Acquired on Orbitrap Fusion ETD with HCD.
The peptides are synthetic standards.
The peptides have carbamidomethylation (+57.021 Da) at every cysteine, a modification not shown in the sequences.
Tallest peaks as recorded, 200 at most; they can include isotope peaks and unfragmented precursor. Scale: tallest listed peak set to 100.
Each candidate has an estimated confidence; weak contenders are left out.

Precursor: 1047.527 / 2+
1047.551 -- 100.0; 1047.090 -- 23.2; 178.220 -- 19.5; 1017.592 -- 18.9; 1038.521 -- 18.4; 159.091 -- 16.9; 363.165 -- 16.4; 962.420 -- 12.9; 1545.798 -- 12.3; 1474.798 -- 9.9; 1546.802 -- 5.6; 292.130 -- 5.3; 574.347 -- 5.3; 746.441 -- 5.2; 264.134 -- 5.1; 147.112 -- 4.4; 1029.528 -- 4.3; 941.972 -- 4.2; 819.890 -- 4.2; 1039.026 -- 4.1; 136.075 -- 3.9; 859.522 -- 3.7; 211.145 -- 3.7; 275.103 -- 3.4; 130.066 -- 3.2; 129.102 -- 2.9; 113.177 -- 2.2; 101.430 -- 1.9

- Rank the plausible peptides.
  - QYAWANDDISALTASNLLK - 99%

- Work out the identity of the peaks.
  y1	147.11
y5	574.35
y7	746.44
y8	859.52
y10	1017.59
y14	1474.80
y15	1545.80
b2	292.13
b3	363.17
y1-H2O	129.10
b2-NH3	275.10
a2	264.13
precursor-H2O 2+	1038.52
immonium Y	136.08
immonium W	159.09
precursor-H2O 2+ isotope	1039.03
y15 isotope	1546.80

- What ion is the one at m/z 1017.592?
  At m/z 1017.592 the ion is y10, which denotes the last 10 residues (SALTASNLLK), charge 1+.

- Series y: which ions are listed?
  y1, y5, y7, y8, y10, y14 and y15.

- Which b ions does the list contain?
  b2 and b3.